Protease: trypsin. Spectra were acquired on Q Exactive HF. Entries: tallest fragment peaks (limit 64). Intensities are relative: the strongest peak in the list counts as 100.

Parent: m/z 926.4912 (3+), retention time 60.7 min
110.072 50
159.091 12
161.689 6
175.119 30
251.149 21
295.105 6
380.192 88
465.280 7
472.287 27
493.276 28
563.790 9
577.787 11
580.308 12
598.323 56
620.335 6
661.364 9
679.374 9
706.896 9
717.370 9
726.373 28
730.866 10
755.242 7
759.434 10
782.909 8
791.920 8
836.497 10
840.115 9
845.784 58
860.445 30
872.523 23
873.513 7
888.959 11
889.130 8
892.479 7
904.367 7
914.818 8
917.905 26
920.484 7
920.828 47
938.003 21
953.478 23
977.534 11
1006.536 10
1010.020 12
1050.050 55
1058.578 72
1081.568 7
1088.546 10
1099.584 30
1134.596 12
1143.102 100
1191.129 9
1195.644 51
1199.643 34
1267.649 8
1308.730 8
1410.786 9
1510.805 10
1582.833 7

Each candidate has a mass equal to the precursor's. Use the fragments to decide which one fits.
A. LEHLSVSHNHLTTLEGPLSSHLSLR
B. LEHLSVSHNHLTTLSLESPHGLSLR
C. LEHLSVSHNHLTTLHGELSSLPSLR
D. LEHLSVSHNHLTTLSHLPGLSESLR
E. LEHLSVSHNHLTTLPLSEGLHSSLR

C; LEHLSVSHNHLTTLHGELSSLPSLR.

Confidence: confident
Fragment ions:
110.072 immonium H
175.119 y(1)
251.149 int HL
380.192 b(3)
465.280 a(4)
472.287 y(4)
493.276 b(4)
577.787 b(10)^2
580.308 b(5)
598.323 y(11)^2
661.364 b(6)-H2O
679.374 b(6)
726.373 b(13)-H2O^2
759.434 y(7)
782.909 b(14)-H2O^2
791.920 b(14)^2
845.784 y(23)^3
860.445 b(15)^2
872.523 y(8)
888.959 b(16)^2
920.484 p-H2O^3
938.003 y(17)^2
953.478 b(17)^2
1006.536 y(18)^2
1010.020 b(18)^2
1050.050 y(19)^2
1058.578 y(10)
1088.546 b(20)-NH3^2
1099.584 y(20)^2
1134.596 y(21)-NH3^2
1143.102 y(21)^2
1191.129 y(22)-NH3^2
1195.644 y(11)
1199.643 y(22)^2
1267.649 b(11)
1308.730 y(12)
1510.805 y(14)
1582.833 b(14)